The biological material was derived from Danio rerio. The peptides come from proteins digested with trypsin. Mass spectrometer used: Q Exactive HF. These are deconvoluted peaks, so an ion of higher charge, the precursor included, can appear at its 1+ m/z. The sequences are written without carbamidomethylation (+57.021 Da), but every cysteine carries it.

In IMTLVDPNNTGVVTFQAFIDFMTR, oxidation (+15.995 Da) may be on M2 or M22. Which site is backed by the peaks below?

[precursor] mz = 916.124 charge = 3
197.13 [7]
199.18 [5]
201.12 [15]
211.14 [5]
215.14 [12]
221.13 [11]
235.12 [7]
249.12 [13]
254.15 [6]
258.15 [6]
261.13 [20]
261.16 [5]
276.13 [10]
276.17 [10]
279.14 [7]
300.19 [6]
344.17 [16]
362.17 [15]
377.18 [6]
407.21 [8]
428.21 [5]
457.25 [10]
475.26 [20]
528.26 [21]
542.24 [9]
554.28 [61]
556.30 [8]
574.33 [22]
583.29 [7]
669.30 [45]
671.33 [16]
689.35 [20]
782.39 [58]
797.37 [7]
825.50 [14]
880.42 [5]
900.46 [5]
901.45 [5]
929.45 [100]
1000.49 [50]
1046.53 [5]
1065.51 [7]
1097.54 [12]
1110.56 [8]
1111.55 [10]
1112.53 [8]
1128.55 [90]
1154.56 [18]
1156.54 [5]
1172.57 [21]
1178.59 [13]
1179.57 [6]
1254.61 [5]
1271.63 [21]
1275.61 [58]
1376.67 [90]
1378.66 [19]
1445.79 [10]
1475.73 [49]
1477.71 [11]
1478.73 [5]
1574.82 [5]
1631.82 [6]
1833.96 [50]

Position of the modification: M2. Written out: IM[Oxidation]TLVDPNNTGVVTFQAFIDFMTR. There is a fit between y7 at 929.45, y9 at 1128.55 and y11 at 1376.67 and M2, and none between y7 at 929.45, y9 at 1128.55 and y11 at 1376.67 and M22.

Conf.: confident
Marked peaks: 197.13 b2-CH4SO; 201.12 int VT; 215.14 int TL; 221.13 int TF-CO; 249.12 int TF; 258.15 int TGV; 261.13 b2; 276.13 int FQ; 276.17 y2; 300.19 int VVT; 344.17 b3-H2O; 362.17 b3; 377.18 int TFQ; 407.21 y3; 457.25 b4-H2O; 475.26 b4; 554.28 y4; 574.33 b5; 583.29 int PNNTGV; 669.30 y5; 671.33 b6-H2O; 689.35 b6; 782.39 y6; 900.46 b8; 929.45 y7; 1000.49 y8; 1097.54 b10-H2O; 1128.55 y9; 1154.56 b11-H2O; 1172.57 b11; 1254.61 b12-NH3; 1271.63 b12; 1275.61 y10; 1376.67 y11; 1475.73 y12; 1574.82 y13; 1631.82 y14